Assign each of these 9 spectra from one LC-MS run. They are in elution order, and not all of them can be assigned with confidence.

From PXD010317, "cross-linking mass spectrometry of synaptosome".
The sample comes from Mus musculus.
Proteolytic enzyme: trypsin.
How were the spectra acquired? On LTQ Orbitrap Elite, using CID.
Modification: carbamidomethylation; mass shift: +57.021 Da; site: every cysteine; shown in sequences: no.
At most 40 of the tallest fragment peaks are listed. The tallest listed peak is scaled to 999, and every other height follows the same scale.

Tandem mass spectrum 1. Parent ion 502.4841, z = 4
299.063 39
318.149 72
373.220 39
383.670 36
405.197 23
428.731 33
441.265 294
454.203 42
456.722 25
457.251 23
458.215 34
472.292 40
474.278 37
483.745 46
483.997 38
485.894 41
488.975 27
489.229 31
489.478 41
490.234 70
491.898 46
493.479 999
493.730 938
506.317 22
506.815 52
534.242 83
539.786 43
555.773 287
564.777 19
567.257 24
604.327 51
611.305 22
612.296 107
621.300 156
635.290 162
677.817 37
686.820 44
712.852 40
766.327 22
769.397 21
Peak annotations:
y5++ 318.149
y6++ 383.670
y3 405.197
b11+++ 458.215
b8-NH3++ 483.745
b12+++ 491.898
y4 534.242
b5-H2O 611.305
b10++ 621.300
y5 635.290
b11-H2O++ 677.817
b11++ 686.820
y6 766.327
Peptide: EIKEEPKEEEMTEEEK
Estimated probability: 90%
Other candidates: none
Modifications: none; Chemical formula: C83H135N19O36S; Calculated mass: 2005.9038 Da; Cleavages seen: 4 of 15

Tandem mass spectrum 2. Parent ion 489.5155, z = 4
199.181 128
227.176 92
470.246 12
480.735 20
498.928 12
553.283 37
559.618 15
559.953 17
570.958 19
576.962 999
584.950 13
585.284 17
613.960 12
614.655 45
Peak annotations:
a2 199.181
b2 227.176
y15+++ 498.928
y16+++ 553.283
y17+++ 576.962
y18+++ 614.655
Peptide: LIAYGHLTGRAPDSTTPGK
Estimated probability: 60%
Other candidates: none

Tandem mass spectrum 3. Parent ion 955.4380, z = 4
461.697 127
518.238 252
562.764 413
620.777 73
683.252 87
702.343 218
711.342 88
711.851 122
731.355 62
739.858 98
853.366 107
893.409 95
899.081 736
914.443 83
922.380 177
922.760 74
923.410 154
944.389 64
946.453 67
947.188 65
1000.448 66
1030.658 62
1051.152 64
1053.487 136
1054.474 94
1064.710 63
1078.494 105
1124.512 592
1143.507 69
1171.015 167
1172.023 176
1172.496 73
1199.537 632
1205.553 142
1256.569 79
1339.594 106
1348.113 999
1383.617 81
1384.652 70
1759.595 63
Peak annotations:
b9-H2O++ 461.697
y13+++ 518.238
b11++ 562.764
y10++ 620.777
b6 683.252
b14-H2O++ 702.343
b14++ 711.342
b15-NH3++ 731.355
b15++ 739.858
b8 853.366
y24+++ 899.081
b9-H2O 922.380
y25+++ 922.760
b10 1053.487
y18++ 1078.494
b11 1124.512
y20++ 1171.015
y21++ 1199.537
y24-NH3++ 1339.594
y24++ 1348.113
y25++ 1383.617
Peptide: HMNQGDAVSLAPSLGGQNMTEQQALSYQNADSYHR
Estimated probability: 90%
Other candidates: none
Modifications: none; Chemical formula: C158H244N50O57S2; Calculated mass: 3817.7173 Da; Cleavages seen: 9 of 34

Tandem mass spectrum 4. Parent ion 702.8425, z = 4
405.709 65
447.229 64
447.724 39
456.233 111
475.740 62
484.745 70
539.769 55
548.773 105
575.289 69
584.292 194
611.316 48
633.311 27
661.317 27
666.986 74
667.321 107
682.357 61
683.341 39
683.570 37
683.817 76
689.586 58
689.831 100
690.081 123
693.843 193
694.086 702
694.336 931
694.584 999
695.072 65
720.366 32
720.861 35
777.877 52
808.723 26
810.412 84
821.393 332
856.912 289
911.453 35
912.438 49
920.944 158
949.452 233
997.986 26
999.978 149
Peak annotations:
b7++ 405.709
b8-H2O++ 447.229
b8-NH3++ 447.724
b8++ 456.233
b9-H2O++ 475.740
b9++ 484.745
b10-H2O++ 539.769
b10++ 548.773
b11-H2O++ 575.289
b11++ 584.292
b5 611.316
y18+++ 666.986
y18+++ isotope 667.321
b6 682.357
y12++ 720.366
y12++ isotope 720.861
y13++ 777.877
y22+++ 808.723
b7 810.412
y14++ 821.393
y15++ 856.912
b8 911.453
y16++ 920.944
y17++ 949.452
y18++ 999.978
Peptide: ERVPEAQTGQASDYGLFLSDEDPRK
Estimated probability: 90%
Other candidates: none
Modifications: none; Chemical formula: C120H186N34O44; Calculated mass: 2807.3362 Da; Cleavages seen: 10 of 24

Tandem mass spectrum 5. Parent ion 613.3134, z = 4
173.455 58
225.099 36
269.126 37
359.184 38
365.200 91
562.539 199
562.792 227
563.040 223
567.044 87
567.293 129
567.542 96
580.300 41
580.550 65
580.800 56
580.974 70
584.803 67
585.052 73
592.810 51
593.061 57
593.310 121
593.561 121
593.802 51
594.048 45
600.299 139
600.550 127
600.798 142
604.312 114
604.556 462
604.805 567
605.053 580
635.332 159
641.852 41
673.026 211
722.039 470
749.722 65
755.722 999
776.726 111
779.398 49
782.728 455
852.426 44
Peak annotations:
b3-H2O 269.126
y7++ 365.200
y20++++ 567.044
y20++++ isotope 567.293
y20++++ 2nd isotope 567.542
y16+++ 580.974
y21++++ 584.803
y21++++ isotope 585.052
y17+++ 635.332
y11++ 641.852
y18+++ 673.026
y19+++ 722.039
y20+++ 755.722
y21+++ 779.398
b15-H2O++ 852.426
Peptide: NATM(ox)LYTASQAFLRHPDVAATR
Estimated probability: 90%
Other candidates: none
Modifications: oxidation on M4; Chemical formula: C106H168N32O33S; Calculated mass: 2449.2172 Da; Cleavages seen: 8 of 21

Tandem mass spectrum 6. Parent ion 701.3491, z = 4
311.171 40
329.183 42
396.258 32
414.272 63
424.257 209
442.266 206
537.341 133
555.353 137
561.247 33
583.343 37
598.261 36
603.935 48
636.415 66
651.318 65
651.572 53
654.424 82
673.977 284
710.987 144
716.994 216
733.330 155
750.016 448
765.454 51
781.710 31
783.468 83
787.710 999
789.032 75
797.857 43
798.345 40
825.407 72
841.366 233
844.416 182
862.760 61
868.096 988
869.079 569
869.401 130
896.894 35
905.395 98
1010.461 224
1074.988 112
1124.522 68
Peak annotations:
b4-H2O 311.171
b4 329.183
a5 414.272
b5-H2O 424.257
b5 442.266
b6-H2O 537.341
b6 555.353
y15+++ 561.247
y16+++ 603.935
b7-H2O 636.415
y24++++ 651.318
y24++++ isotope 651.572
b7 654.424
y18+++ 673.977
y19+++ 716.994
y13++ 733.330
y20+++ 750.016
b8-H2O 765.454
b8 783.468
y21+++ 787.710
y14++ 797.857
y22+++ 825.407
y15++ 841.366
y23+++ 844.416
y24+++ 868.096
y16-NH3++ 896.894
y16++ 905.395
y18++ 1010.461
y19++ 1074.988
y20++ 1124.522
Peptide: TVAGIIVEPIQSEGGDNHASDDFFRK
Estimated probability: 90%
Other candidates: none
Modifications: none; Chemical formula: C122H188N34O42; Calculated mass: 2801.3620 Da; Cleavages seen: 11 of 25

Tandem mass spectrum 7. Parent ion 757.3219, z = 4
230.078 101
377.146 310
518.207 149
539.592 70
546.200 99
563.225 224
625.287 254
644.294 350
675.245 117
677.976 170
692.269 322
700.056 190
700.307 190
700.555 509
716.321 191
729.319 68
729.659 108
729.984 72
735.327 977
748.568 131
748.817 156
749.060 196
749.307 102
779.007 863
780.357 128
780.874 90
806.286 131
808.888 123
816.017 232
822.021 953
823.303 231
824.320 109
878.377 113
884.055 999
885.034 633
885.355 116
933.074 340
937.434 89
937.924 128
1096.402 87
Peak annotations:
b2 230.078
b3 377.146
y14+++ 539.592
b4-NH3 546.200
b4 563.225
y16+++ 625.287
y17+++ 644.294
b5-NH3 675.245
y18+++ 677.976
b5 692.269
y24++++ 700.056
y24++++ isotope 700.307
y24++++ 2nd isotope 700.555
y19+++ 716.321
y20+++ 735.327
y21+++ 779.007
b6-NH3 806.286
y14++ 808.888
y22+++ 822.021
b6 823.303
y23+++ 884.055
y24+++ 933.074
y16++ 937.434
b9 1096.402
Peptide: DNFWEMGDTGPCGPCSEIHYDRIGGR
Estimated probability: 90%
Other candidates: none
Modifications: only the fixed ones; Chemical formula: C127H184N38O43S3; Calculated mass: 3025.2542 Da; Cleavages seen: 10 of 25

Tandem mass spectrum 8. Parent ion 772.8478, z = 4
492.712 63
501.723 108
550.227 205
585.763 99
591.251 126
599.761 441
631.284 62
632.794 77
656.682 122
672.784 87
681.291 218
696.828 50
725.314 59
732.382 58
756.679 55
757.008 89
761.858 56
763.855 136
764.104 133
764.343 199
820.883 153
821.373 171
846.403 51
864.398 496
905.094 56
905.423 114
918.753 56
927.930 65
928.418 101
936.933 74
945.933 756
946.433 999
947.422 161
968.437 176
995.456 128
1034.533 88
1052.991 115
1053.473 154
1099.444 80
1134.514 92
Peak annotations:
b9++ 492.712
b10++ 550.227
b11-NH3++ 591.251
b11++ 599.761
y10++ 632.794
b12-NH3++ 672.784
b12++ 681.291
y11++ 696.828
y18+++ 756.679
y18+++ isotope 757.008
y12-NH3++ 761.858
y13++ 820.883
y14++ 864.398
y15-H2O++ 936.933
y15++ 945.933
y15++ isotope 946.433
b17-H2O++ 947.422
y24+++ 968.437
y16++ 995.456
y17++ 1052.991
b10 1099.444
y18++ 1134.514
Peptide: NAPHSQGEYDVYSTFQSHEPEFDYLK
Estimated probability: 90%
Other candidates: none
Modifications: none; Chemical formula: C139H190N34O47; Calculated mass: 3087.3523 Da; Cleavages seen: 9 of 25

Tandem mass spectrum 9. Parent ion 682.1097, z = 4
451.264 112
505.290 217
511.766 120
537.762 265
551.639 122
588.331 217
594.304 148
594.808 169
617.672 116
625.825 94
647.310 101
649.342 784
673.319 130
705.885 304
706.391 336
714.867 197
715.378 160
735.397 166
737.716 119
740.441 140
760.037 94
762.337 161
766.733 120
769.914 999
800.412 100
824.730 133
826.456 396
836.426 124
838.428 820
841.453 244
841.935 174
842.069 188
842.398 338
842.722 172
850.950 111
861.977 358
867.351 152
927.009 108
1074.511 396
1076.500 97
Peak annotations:
y15+++ 617.672
b6 647.310
y10++ 649.342
y11++ 705.885
y11++ isotope 706.391
b7 762.337
y12++ 769.914
y13++ 826.456
y21+++ 838.428
y14++ 861.977
b10 1074.511
Peptide: LVDTSMDIQAIQLPALQYQHERR
Estimated probability: 90%
Other candidates: none
Modifications: none; Chemical formula: C118H193N35O37S; Calculated mass: 2724.4017 Da; Cleavages seen: 9 of 22